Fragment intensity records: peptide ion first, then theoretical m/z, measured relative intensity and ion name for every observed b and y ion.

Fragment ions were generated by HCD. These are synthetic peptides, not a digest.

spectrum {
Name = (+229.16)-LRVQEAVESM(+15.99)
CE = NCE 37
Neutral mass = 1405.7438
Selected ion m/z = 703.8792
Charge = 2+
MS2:
1241.705 <4> = b9
1154.673 <31> = b8
1025.630 <29> = b7
926.562 <48> = b6
855.525 <38> = b5
726.482 <6> = b4
621.356 <25> = b9++
598.424 <4> = b3
577.840 <100> = b8++
513.319 <65> = b7++
463.785 <81> = b6++
428.266 <48> = b5++
343.254 <4> = b1
253.085 <30> = y2
166.053 <39> = y1
}

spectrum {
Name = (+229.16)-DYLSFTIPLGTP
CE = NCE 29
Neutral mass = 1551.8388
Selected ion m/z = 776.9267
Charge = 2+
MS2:
1437.783 <3> = b11
1336.735 <3> = b10
1279.714 <10> = b9
1166.630 <2> = b8
1069.577 <100> = b7
956.493 <57> = b6
855.445 <14> = b5
708.377 <8> = b4
621.345 <10> = b3
508.260 <3> = b2
484.277 <41> = y5
387.224 <3> = y4
345.197 <3> = b1
274.140 <3> = y3
217.118 <10> = y2
116.071 <21> = y1
}

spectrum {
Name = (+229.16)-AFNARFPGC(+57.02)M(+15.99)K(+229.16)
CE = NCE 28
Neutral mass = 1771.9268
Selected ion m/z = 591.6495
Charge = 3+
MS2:
837.416 <40> = y5
736.871 <40> = y10++
663.336 <10> = y9++
633.356 <20> = b4
625.819 <20> = b9++
562.319 <40> = b3
523.311 <10> = y2
492.746 <20> = y6++
468.766 <50> = b6++
448.276 <20> = b2
419.212 <100> = y5++
395.232 <80> = b5++
376.276 <30> = y1
301.207 <40> = b1
}

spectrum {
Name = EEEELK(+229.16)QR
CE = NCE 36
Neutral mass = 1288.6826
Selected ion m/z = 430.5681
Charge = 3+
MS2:
580.827 <8> = y7++
516.306 <61> = y6++
451.785 <38> = y5++
387.263 <69> = y4++
330.721 <50> = y3++
303.178 <20> = y2
259.092 <18> = b2
175.119 <100> = y1
}

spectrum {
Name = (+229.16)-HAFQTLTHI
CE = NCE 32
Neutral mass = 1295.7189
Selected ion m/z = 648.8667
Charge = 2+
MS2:
1028.573 <57> = b7
930.504 <25> = y8
927.525 <39> = b6
814.441 <25> = b5
713.393 <21> = b4
583.319 <43> = b8++
514.790 <14> = b7++
483.293 <4> = y4
464.266 <7> = b6++
438.266 <18> = b2
407.724 <32> = b5++
370.208 <36> = y3
367.229 <14> = b1
357.200 <21> = b4++
269.161 <100> = y2
}

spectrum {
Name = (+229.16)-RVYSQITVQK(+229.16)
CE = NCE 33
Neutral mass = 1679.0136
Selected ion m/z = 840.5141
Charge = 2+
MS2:
1304.752 <30> = b9
1294.757 <26> = y9
1195.688 <11> = y8
1176.694 <19> = b8
1077.625 <15> = b7
1032.625 <15> = y7
976.578 <15> = b6
945.593 <7> = y6
863.494 <11> = b5
817.534 <22> = y5
704.450 <37> = y4
652.880 <15> = b9++
648.403 <11> = b3
588.851 <7> = b8++
539.316 <11> = b7++
504.334 <70> = y2
485.340 <11> = b2
386.271 <63> = b1
376.276 <100> = y1
}